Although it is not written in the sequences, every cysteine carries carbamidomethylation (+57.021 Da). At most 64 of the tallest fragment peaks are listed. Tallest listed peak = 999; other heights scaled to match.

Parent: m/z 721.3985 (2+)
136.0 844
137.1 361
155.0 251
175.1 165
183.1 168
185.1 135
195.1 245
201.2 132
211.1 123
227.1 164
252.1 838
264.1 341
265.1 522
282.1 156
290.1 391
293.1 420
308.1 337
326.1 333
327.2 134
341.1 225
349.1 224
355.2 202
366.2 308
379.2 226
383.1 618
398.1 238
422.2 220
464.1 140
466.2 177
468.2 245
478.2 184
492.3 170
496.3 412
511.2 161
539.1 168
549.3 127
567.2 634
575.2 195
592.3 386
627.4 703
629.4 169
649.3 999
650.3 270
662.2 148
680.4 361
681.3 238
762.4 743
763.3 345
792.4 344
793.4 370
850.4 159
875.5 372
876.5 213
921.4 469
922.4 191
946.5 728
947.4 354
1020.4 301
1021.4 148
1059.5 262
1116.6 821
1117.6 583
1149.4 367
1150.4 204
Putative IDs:
- STHGLAILGPENPK(+8) (99%)
Mods: a heavy SILAC label on K14 | Formula: C57[13C]6H104N16[15N]2O20 | Bond coverage: 11 of 13
Marked peaks:
136.0 844 ?
137.1 361 ?
155.0 251 y1
175.1 165 ?
183.1 168 ?
185.1 135 ?
195.1 245 ?
201.2 132 ?
211.1 123 ?
227.1 164 ?
252.1 838 y2
264.1 341 ?
265.1 522 ?
282.1 156 ?
290.1 391 ?
293.1 420 ?
308.1 337 b3-H2O
326.1 333 b3
327.2 134 ?
341.1 225 ?
349.1 224 y3-NH3
355.2 202 a4
366.2 308 y3
379.2 226 ?
383.1 618 b4
398.1 238 ?
422.2 220 ?
464.1 140 ?
466.2 177 ?
468.2 245 a5
478.2 184 b5-H2O or y4-NH3
492.3 170 ?
496.3 412 b5
511.2 161 ?
539.1 168 ?
549.3 127 b6-H2O
567.2 634 b6
575.2 195 y5-NH3
592.3 386 y5
627.4 703 y12++
629.4 169 ?
649.3 999 y6
650.3 270 y6 isotope
662.2 148 ?
680.4 361 b7
681.3 238 ?
762.4 743 y7
763.3 345 y7 isotope
792.4 344 ?
793.4 370 b8
850.4 159 b9
875.5 372 y8
876.5 213 y8 isotope
921.4 469 ?
922.4 191 ?
946.5 728 y9
947.4 354 y9 isotope
1020.4 301 ?
1021.4 148 ?
1059.5 262 y10
1116.6 821 y11
1117.6 583 y11 isotope
1149.4 367 ?
1150.4 204 ?

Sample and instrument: The sample under study is from Homo sapiens. Analysis was carried out on Orbitrap Fusion. Fragment tolerance: 0.5 m/z.